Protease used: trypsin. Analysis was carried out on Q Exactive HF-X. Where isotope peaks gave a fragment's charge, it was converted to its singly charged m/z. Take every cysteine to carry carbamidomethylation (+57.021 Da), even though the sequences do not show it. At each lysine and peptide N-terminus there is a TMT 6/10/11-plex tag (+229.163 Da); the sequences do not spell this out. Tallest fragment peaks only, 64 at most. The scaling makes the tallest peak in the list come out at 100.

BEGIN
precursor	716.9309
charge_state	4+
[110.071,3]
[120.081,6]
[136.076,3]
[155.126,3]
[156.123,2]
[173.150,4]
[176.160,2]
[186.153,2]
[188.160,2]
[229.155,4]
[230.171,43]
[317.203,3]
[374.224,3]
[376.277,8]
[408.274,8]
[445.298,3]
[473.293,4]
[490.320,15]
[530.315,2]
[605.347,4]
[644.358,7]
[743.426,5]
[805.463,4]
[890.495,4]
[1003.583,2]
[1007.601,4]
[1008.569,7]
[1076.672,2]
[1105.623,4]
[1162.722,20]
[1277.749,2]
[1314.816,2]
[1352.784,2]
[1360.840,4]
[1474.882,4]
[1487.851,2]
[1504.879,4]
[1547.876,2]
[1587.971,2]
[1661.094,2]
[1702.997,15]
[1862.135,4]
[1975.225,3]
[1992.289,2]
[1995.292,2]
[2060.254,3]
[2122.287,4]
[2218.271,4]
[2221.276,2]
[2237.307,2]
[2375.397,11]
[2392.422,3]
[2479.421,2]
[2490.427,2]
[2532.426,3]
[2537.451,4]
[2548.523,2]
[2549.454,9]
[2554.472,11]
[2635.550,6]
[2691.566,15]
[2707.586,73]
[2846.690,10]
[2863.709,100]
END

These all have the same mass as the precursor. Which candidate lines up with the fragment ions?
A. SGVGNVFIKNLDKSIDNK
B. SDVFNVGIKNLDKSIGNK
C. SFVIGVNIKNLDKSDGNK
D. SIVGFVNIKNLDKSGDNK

A
b and y ions matched in the spectrum: 26 for A, 6 for B, 5 for C and 6 for D.

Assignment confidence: 0.99
Peaks accounted for: [(120.081, "imm. F"), (230.171, "tag ion"), (317.203, "b1"), (374.224, "b2"), (376.277, "y1"), (445.298, "a3"), (473.293, "b3"), (490.320, "y2"), (530.315, "b4"), (605.347, "y3"), (644.358, "b5"), (743.426, "b6"), (805.463, "y5"), (890.495, "b7"), (1003.583, "b8"), (1162.722, "y6"), (1277.749, "y7"), (1360.840, "b9"), (1474.882, "b10"), (1487.851, "y9-NH3"), (1504.879, "y9"), (1587.971, "b11"), (1702.997, "b12"), (1862.135, "y10"), (1975.225, "y11"), (2060.254, "b13"), (2122.287, "y12"), (2375.397, "b16"), (2392.422, "y15"), (2548.523, "y17")]